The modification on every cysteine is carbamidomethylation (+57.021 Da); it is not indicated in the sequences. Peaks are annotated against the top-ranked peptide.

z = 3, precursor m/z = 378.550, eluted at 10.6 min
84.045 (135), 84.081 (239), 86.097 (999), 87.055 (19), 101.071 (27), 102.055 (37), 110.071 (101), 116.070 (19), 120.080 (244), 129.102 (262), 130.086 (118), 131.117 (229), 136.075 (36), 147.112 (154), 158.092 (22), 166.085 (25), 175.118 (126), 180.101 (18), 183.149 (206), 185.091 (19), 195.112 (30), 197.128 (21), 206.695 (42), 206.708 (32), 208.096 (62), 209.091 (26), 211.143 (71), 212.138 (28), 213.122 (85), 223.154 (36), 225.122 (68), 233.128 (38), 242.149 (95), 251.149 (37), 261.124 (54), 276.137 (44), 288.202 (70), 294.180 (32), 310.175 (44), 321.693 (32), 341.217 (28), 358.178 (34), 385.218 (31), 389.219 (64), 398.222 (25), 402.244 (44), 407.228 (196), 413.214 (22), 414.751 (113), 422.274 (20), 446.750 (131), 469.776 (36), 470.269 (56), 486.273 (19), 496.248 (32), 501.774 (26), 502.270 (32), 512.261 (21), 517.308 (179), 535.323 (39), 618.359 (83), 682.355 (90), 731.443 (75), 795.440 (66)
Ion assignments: 147.112 -> y1+, 310.175 -> y2+, 407.228 -> y3+, 535.323 -> y4+, 682.355 -> y5+, 795.440 -> y6+, 398.222 -> y6++, 446.750 -> y7++, 242.149 -> b2+, 129.102 -> y1-H2O+, 130.086 -> y1-NH3+, 389.219 -> y3-H2O+, 517.308 -> y4-H2O+, 618.359 -> y5-CH4SO+, 731.443 -> y6-CH4SO+, 414.751 -> y7-CH4SO++, 502.270 -> y8-NH3++, 225.122 -> b2-NH3+, 358.178 -> int. PLM[Oxidation], 486.273 -> int. PLM[Oxidation]K, 84.045 -> imm. Q-NH3, 84.081 -> imm. K-NH3, 86.097 -> imm. L/I, 101.071 -> imm. Q, 136.075 -> imm. Y
Match: IQPLM[Oxidation]KPYK [99%]
Modified residues: oxidation on M5
Molecular formula: C53H88N12O13S
Share of listed intensity explained: 61%
Bonds covered: 7 of 8
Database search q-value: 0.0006
Organism: Mus musculus
Order taken from the database: I1-Q2

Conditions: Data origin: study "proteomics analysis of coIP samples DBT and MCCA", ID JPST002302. Organism(s): Mus musculus. The sample: genotype: wild type; treatment: anti-MCCA antibody pull-down. Protease: trypsin. Spectra from Q Exactive, fragmentation method HCD.